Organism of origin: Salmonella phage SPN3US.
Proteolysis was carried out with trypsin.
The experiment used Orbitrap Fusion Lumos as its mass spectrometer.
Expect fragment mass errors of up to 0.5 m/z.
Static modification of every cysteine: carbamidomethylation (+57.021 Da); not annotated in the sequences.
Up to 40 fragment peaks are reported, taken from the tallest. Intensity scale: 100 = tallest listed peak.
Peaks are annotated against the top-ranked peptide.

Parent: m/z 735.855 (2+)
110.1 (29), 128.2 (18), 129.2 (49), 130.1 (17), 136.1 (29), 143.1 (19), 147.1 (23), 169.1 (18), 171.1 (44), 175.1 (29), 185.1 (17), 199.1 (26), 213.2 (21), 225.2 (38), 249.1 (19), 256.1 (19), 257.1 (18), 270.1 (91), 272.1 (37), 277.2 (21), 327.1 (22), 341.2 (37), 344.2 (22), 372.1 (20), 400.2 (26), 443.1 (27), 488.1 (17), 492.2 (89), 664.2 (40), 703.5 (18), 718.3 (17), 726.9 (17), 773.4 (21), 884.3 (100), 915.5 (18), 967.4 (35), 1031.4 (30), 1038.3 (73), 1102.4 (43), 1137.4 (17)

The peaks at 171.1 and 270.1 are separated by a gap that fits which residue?
The step is 99.0; valine (V) has residue mass 99.1 and matches it.

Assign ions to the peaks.
175.1 -> y_1, 272.1 -> y_2, 492.2 -> y_4, 664.2 -> y_6, 884.3 -> y_8, 443.1 -> y_8^2+, 1031.4 -> y_9, 1102.4 -> y_10, 171.1 -> b_2, 270.1 -> b_3, 143.1 -> a_2, 341.2 -> a_4, 726.9 -> p-18^2+, 136.1 -> Y immonium

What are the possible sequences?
{"LGVVAM[+15.9949]GYGDGYPR": "near certain"}

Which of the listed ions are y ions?
y1, y2, y4, y6, y8, y9 and y10.

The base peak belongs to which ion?
The signal at m/z 884.3 is annotated y_8: the last 8 residues (GYGDGYPR), charge 1+.

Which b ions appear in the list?
b2 and b3.

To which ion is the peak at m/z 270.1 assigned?
The signal at m/z 270.1 is annotated b_3: the first 3 residues (LGV), charge 1+.